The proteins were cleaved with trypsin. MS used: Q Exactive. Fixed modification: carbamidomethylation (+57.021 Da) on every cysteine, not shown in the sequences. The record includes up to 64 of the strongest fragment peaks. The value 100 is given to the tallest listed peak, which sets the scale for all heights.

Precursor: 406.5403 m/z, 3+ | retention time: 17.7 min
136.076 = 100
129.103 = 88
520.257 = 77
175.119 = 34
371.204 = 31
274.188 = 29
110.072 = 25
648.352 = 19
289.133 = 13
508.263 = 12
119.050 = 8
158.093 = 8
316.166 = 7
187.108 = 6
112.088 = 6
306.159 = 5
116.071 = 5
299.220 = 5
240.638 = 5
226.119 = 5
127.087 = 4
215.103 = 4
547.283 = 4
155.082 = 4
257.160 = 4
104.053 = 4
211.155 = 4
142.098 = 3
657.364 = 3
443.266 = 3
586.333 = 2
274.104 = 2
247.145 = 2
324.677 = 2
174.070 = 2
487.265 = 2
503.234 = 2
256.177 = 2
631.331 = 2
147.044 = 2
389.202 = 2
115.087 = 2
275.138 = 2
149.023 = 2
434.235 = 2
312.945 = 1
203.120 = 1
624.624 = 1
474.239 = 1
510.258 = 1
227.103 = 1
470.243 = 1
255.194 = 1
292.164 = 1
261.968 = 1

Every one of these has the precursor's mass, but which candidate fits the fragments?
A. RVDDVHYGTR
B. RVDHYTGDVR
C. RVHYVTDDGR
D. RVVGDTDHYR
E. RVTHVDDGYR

B. Ion types: b and y; matched: 3 for A, 6 for B, 2 for C, 2 for D and 2 for E.

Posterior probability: 0.99
Fragment annotation:
110.07  H immonium
112.09  R-NH3 immonium
136.08  Y immonium
158.09  y1-NH3
175.12  y1
187.11  internal VD-CO
215.10  internal VD
256.18  b2
257.16  y2-NH3
274.10  internal TGD
274.19  y2
371.20  b3
508.26  b4
547.28  y5